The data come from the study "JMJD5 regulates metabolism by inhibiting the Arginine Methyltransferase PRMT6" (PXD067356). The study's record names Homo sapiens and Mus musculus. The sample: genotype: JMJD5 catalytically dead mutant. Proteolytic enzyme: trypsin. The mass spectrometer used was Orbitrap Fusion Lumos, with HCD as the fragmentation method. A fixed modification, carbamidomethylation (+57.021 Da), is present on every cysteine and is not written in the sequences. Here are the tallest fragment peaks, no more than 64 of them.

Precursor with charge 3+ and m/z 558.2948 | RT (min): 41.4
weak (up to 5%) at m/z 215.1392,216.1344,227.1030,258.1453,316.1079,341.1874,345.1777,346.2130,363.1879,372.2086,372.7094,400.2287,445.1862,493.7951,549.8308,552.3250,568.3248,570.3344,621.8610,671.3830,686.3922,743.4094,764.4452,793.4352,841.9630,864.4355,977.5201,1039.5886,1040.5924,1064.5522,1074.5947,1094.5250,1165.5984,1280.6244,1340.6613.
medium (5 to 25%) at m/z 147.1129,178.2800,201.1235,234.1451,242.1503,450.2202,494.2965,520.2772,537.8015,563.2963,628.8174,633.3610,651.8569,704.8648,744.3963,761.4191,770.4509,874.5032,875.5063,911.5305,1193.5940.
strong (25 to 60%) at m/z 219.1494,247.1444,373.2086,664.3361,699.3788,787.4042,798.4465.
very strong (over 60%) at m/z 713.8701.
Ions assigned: 147.1129: y1, 201.1235: int(LS), 216.1344: y2-18, 219.1494: a2, 234.1451: y2, 247.1444: b2, 345.1777: y3-18, 346.2130: b3, 363.1879: y3, 450.2202: y4, 628.8174: y10^2, 664.3361: y11^2, 704.8648: y12-18^2, 713.8701: y12^2, 787.4042: y13^2
Assignment: VFVAFREFNLSESK
ID confidence: very high, 99%
Other possibilities: none close
Modified residues: none
Formula: C78H117N19O22
Precursor mass error: +0.3 ppm
Explained intensity: 47%
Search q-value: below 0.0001
Protein's organism: Homo sapiens
Neutral mass: 1671.863 Da
Residues the ladder does not order: F5-L10
Probably co-isolated: ARALGTEVIQLFPEK/3 at m/z 557.98, with 373.2086: y3, 520.2772: y4, 570.3344: b6, 633.3610: y5, 699.3788: b7, 761.4191: y6, 798.4465: b8, 874.5032: y7, 911.5305: b9, 1039.5886: b10